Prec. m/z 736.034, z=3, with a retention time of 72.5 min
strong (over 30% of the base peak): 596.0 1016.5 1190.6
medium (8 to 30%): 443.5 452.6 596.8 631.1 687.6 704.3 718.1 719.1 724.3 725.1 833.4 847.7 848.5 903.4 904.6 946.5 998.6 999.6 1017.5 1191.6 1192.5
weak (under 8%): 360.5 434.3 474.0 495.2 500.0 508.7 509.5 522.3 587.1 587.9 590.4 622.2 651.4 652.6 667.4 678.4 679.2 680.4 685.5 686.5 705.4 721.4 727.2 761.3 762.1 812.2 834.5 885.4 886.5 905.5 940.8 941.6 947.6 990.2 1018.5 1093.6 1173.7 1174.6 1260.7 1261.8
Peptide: QVVSVATAM(+15.99)IPFLENDDANR
Confidence in the match: 99%
Other candidates: none in contention
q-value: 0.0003
Protein match: DNA-directed RNA polymerase subunit beta (rpoB, Q18CF1)
Species: Clostridioides difficile
Neutral mass: 2205.080 Da
Ions assigned: 590.4 -> y5, 596.0 -> y10++, 631.1 -> b12++, 667.4 -> b7-H2O, 678.4 -> b13-H2O++, 685.5 -> b7, 687.6 -> b13++, 704.3 -> y6, 705.4 -> y6 M+1, 761.3 -> y13++, 812.2 -> y14++, 833.4 -> y7, 834.5 -> y7 M+1, 847.7 -> y15++, 885.4 -> b9-H2O, 886.5 -> b9-NH3, 903.4 -> b9, 904.6 -> b9 M+1, 946.5 -> y8, 947.6 -> y8 M+1, 990.2 -> y18++, 998.6 -> b10-H2O, 1016.5 -> b10 or b19++, 1093.6 -> y9, 1190.6 -> y10, 1191.6 -> y10 M+1, 1260.7 -> b12, 1261.8 -> b12 M+1

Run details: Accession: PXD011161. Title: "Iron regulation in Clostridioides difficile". Organism(s): Clostridioides difficile 050-P50-2011. Experimental condition: material: cells (cytoplasmic proteome); genotype: wild type; treatment: high iron; dose: 15 µM iron; time: exponential growth phase; medium: Clostridium difficile minimal medium (CDMM). The digestion used trypsin. MS2 spectra: CID, acquired on LTQ Orbitrap Elite. Fragment m/z values are accurate only to about 0.5.